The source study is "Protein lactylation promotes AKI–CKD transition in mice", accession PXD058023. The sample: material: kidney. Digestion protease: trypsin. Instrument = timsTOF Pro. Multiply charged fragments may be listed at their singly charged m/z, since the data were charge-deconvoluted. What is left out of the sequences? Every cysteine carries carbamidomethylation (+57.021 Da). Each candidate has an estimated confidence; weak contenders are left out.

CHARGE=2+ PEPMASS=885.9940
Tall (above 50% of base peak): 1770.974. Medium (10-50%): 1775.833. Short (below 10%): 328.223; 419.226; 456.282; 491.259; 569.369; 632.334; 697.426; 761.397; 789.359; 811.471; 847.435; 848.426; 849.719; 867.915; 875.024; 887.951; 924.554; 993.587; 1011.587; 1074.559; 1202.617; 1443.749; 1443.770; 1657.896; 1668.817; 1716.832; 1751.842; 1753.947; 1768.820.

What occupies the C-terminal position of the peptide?
Residue: lysine (K).

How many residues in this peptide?
Length: 17 residues.

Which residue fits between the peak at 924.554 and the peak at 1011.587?
The spacing comes out at 87.033. That corresponds to serine (S), residue mass 87.032.

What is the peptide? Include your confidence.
{"IK(hib)QLQNISQAAASGGAK": "strong, 90%"}

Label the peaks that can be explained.
1770.974 (parent) | 924.554 (b7) | 847.435 (y10) | 1074.559 (y12) | 632.334 (y8) | 1657.896 (y16) | 456.282 (b3) | 697.426 (b5) | 1202.617 (y13) | 811.471 (b6) | 569.369 (b4) | 328.223 (b2) | 1011.587 (b8) | 419.226 (y5) | 1443.749 (y15) | 993.587 (b8-H2O)

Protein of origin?
Cytoplasmic dynein 1 heavy chain 1 (Dync1h1, Q9JHU4), residues 4484 to 4500.